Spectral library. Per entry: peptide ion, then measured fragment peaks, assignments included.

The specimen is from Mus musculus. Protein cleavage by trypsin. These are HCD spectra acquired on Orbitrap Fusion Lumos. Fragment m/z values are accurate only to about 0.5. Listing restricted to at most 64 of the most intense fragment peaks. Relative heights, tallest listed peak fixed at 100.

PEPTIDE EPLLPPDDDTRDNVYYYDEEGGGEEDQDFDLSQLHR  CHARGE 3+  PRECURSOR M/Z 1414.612
```
1. m=1895.95;h=100
2. m=1895.27;h=36 <y32++>
3. m=1887.10;h=50
4. m=1886.38;h=41 <y32-H2O++>
5. m=1847.00;h=27 <y31++>
6. m=1804.01;h=21
7. m=1798.28;h=18 <y30++>
8. m=1740.70;h=18 <y29++ or b15>
9. m=1730.74;h=14
10. m=1729.73;h=28
11. m=1626.08;h=33 <y27++>
12. m=1583.90;h=34
13. m=1582.87;h=36
14. m=1581.88;h=32
15. m=1533.97;h=15
16. m=1518.78;h=16
17. m=1396.72;h=15
18. m=1373.61;h=15 <y11>
19. m=1330.38;h=14
20. m=1277.37;h=15 <b22++>
21. m=1267.45;h=14
22. m=1266.82;h=32
23. m=1264.26;h=47 <y32+++>
24. m=1258.65;h=47 <y10>
25. m=1257.96;h=33
26. m=1248.79;h=17
27. m=1227.69;h=16
28. m=1211.58;h=14
29. m=1210.78;h=14
30. m=1131.84;h=16
31. m=1130.59;h=16 <y9>
32. m=1041.53;h=15
33. m=1038.00;h=24
34. m=1015.57;h=53 <y8>
35. m=919.48;h=15
36. m=912.15;h=20
37. m=868.32;h=29
38. m=865.33;h=19
39. m=826.21;h=14
40. m=754.35;h=14 <y6 13C>
41. m=753.45;h=80 <y6>
42. m=729.34;h=14
43. m=713.28;h=26
44. m=646.19;h=16
45. m=645.19;h=26
46. m=640.36;h=30 <y5>
47. m=453.19;h=25 <b4>
48. m=425.28;h=27 <y3>
49. m=407.21;h=17 <y3-H2O>
50. m=366.18;h=56
51. m=340.12;h=36 <b3>
52. m=324.29;h=17 <b6++>
53. m=322.31;h=26
54. m=312.11;h=14 <y2>
55. m=294.18;h=51 <y2-H2O>
56. m=274.24;h=46
57. m=227.12;h=18 <b2>
58. m=208.97;h=18
59. m=204.17;h=100
60. m=199.17;h=17 <a2>
61. m=186.05;h=27
62. m=183.14;h=19
63. m=175.14;h=33 <y1>
64. m=168.08;h=77
```
How sure: 99%

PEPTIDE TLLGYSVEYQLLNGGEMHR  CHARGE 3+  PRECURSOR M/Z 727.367
```
1. m=1447.70;h=8 <y12 13C>
2. m=1446.72;h=12 <y12>
3. m=1318.70;h=10 <y11 13C>
4. m=1317.70;h=17 <y11>
5. m=1155.54;h=8
6. m=1154.56;h=18 <y10 or b10>
7. m=1137.62;h=5
8. m=1027.54;h=8
9. m=1026.54;h=26 <y9 or b9>
10. m=983.64;h=8 <y17++>
11. m=940.53;h=4
12. m=927.13;h=9 <y16++>
13. m=924.44;h=4
14. m=914.42;h=13 <y8 13C>
15. m=913.44;h=32 <y8>
16. m=854.49;h=7
17. m=817.08;h=7 <y14++>
18. m=801.35;h=11 <y7 13C>
19. m=800.38;h=39 <y7>
20. m=783.34;h=7 <y7-NH3>
21. m=723.90;h=5 <y12++>
22. m=720.44;h=5
23. m=687.25;h=7 <y6 13C>
24. m=686.33;h=21 <y6>
25. m=674.38;h=4
26. m=659.47;h=4 <y11++>
27. m=636.44;h=4
28. m=629.31;h=10 <y5>
29. m=599.50;h=4
30. m=589.30;h=4
31. m=578.36;h=6
32. m=572.25;h=5 <y4>
33. m=536.27;h=4
34. m=518.25;h=5
35. m=502.21;h=4
36. m=444.22;h=7
37. m=443.25;h=11 <y3>
38. m=421.16;h=4
39. m=403.22;h=8
40. m=389.17;h=6
41. m=368.27;h=9
42. m=367.27;h=8 <b4-H2O>
43. m=344.18;h=6
44. m=339.21;h=5
45. m=328.24;h=6 <b3>
46. m=316.17;h=5
47. m=312.21;h=7 <y2>
48. m=308.17;h=4
49. m=292.19;h=5
50. m=290.14;h=4
51. m=261.16;h=5
52. m=254.18;h=5
53. m=233.13;h=4
54. m=229.12;h=5
55. m=228.17;h=4
56. m=227.20;h=4
57. m=215.21;h=36 <b2>
58. m=199.28;h=5
59. m=193.18;h=5
60. m=188.14;h=7
61. m=187.19;h=100 <a2>
62. m=175.15;h=10 <y1>
63. m=171.16;h=5
64. m=159.05;h=7
```
How sure: 99%